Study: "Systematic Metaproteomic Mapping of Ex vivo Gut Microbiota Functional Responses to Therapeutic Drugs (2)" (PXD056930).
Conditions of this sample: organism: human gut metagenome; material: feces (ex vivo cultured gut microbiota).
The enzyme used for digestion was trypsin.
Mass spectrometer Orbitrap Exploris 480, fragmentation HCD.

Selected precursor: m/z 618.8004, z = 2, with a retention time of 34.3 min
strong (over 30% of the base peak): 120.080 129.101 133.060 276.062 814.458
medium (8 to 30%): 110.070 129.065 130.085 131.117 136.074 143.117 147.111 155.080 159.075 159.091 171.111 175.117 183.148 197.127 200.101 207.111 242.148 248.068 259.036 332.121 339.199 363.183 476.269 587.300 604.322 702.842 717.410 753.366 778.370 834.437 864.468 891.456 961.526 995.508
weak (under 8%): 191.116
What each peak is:
147.111 y1 +K
363.183 y3 +SE
476.269 y4 +L
604.322 y5 +Q
717.410 y6 +I
814.458 y7 +P
961.526 y8 +F
276.062 b2 +DC[+57.0215]
129.101 y1-18
130.085 y1-17
587.300 y5-17
248.068 a2
242.148 internal-IQ
339.199 internal-PIQ
120.080 imm F
Leading candidate: DC[+57.0215]FPIQLSEK (firm)
Chemical formula: C54H85N13O18S; Calculated mass: 1235.5856 Da; Residues the ladder does not order: D1-C2, S8-E9